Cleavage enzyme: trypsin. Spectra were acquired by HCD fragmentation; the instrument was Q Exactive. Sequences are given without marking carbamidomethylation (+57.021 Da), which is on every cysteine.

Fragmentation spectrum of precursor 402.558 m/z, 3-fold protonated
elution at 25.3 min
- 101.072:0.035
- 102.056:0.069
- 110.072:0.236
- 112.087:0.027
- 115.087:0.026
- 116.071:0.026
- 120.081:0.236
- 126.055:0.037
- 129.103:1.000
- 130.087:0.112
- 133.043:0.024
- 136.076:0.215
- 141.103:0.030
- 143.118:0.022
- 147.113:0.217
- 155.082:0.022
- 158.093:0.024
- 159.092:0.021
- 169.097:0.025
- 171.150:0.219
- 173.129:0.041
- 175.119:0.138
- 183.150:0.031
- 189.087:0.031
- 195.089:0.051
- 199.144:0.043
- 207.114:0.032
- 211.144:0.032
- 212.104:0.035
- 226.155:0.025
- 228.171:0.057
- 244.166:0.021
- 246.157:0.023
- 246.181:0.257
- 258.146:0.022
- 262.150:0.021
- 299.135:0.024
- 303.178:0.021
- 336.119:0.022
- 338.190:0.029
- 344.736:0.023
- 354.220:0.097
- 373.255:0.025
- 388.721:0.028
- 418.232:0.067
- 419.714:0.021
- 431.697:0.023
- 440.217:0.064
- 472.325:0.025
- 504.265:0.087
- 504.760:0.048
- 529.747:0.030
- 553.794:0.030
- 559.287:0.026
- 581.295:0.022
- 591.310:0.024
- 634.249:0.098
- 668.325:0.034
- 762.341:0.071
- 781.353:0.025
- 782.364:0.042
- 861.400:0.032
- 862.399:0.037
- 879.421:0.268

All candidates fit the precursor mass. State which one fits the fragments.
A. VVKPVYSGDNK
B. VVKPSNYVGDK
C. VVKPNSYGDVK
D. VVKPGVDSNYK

Selected: C, VVKPNSYGDVK. Match counts for b and y ions: 7 for A, 9 for B, 11 for C and 7 for D.

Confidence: near certain, 99%
Peaks accounted for: 129.103 (y1-H2O+), 879.421 (y8+), 246.181 (y2+), 171.150 (a2+), 147.113 (y1+), 136.076 (imm Y), 130.087 (y1-NH3+), 634.249 (internal PNSYGD), 504.265 (y9++), 418.232 (y4+), 440.217 (y8++), 228.171 (y2-H2O+), 199.144 (b2+), 782.364 (y7+), 862.399 (y8-NH3+), 668.325 (y6+), 861.400 (y8-H2O+), 553.794 (y10++), 299.135 (internal PNS), 431.697 (y8-NH3++), 336.119 (internal YGD), 581.295 (y5+)